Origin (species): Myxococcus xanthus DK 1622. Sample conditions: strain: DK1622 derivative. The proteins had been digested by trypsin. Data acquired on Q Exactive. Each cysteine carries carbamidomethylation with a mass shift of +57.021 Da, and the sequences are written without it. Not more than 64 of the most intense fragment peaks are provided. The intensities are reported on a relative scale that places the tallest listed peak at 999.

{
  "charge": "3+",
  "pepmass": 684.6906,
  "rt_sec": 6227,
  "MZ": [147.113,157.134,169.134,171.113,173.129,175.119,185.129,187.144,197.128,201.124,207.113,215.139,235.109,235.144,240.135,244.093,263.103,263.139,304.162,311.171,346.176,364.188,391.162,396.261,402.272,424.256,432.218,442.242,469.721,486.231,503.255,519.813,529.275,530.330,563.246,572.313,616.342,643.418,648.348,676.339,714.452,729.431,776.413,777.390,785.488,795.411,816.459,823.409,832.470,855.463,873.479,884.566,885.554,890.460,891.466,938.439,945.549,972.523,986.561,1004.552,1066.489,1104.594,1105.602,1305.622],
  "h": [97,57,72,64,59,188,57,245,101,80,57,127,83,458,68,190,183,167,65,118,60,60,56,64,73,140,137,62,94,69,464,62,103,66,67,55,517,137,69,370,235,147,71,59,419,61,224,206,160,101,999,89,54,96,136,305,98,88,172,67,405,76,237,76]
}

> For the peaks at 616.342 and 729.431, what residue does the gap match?
Gap: 113.089 | Match: leucine or isoleucine (L/I) | Residue mass: 113.084

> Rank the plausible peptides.
- ARDVSFFDQLGSLLAQER | 0.99

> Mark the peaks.
175.119: y1, 304.162: y2, 432.218: y3, 503.255: y4, 616.342: y5, 729.431: y6, 816.459: y7, 873.479: y8, 986.561: y9, 442.242: b4, 529.275: b5, 676.339: b6, 823.409: b7, 938.439: b8, 469.721: b8 2+, 1066.489: b9, 486.231: y4-NH3, 1305.622: b12-H2O, 648.348: a6, 795.411: a7, 157.134: internal LA-CO, 171.113: internal LG, 173.129: internal SL-CO, 185.129: internal LA, 201.124: internal SL, 207.113: internal SF-CO, 235.109: internal SF, 244.093: internal DQ, 263.103: internal FD, 391.162: internal FDQ